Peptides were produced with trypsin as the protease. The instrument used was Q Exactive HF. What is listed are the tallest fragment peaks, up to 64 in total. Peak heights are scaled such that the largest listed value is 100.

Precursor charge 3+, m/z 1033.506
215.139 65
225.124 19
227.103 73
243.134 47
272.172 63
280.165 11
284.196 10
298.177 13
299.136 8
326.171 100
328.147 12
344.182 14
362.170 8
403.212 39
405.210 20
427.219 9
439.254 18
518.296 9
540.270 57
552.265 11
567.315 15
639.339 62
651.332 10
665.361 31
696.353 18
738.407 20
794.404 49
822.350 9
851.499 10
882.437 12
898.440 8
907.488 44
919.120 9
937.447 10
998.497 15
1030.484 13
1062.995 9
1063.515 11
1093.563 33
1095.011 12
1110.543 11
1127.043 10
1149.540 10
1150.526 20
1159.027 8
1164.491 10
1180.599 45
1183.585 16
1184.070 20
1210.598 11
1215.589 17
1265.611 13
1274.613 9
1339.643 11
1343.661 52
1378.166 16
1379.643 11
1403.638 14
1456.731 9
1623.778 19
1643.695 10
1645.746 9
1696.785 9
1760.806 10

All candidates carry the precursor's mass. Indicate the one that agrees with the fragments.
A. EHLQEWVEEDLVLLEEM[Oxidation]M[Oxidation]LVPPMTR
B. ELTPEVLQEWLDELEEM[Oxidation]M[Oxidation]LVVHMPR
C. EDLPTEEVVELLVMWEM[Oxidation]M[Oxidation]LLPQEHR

B.

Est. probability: 99%
What each peak is: 215.139 = a2 | 225.124 = b2-18 | 227.103 = internal PE | 243.134 = b2 | 272.172 = y2 | 326.171 = b3-18 | 344.182 = b3 | 403.212 = y3 | 427.219 = internal TPEV | 439.254 = internal PEVL | 540.270 = y4 | 552.265 = b5-18 | 567.315 = internal PEVLQ | 639.339 = y5 | 651.332 = b6-18 | 696.353 = internal PEVLQE | 738.407 = y6 | 851.499 = y7 | 937.447 = y15^2 | 1030.484 = y16^2 | 1095.011 = y17^2 | 1127.043 = y18-64^2 | 1150.526 = y18-17^2 | 1159.027 = y18^2 | 1183.585 = y19-64^2 | 1215.589 = y19^2 | 1274.613 = y10 | 1339.643 = b22-18^2 | 1378.166 = y22^2 | 1403.638 = y11 | 1760.806 = y14